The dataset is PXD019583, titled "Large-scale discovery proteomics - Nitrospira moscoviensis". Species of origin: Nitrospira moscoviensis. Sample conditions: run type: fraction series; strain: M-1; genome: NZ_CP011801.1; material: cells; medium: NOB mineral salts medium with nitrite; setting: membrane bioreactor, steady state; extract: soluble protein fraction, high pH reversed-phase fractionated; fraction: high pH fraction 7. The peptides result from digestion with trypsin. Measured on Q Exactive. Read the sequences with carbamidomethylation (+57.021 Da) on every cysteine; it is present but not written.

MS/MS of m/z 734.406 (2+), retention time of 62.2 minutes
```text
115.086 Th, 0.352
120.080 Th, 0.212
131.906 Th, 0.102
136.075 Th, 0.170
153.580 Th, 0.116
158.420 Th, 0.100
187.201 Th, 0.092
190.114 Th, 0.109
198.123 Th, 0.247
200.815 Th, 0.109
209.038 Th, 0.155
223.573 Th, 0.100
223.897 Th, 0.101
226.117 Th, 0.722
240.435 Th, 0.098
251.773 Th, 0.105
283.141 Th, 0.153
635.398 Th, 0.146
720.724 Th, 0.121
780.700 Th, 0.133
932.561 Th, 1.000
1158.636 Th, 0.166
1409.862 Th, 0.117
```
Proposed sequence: FYPQPSLPLIHR
Probability: 60%
Other possibilities: none found
Neutral mass: 1466.797 Da
Ions assigned: imm(F) (120.080), imm(Y) (136.075), a2+ (283.141), y5+ (635.398), y8+ (932.561)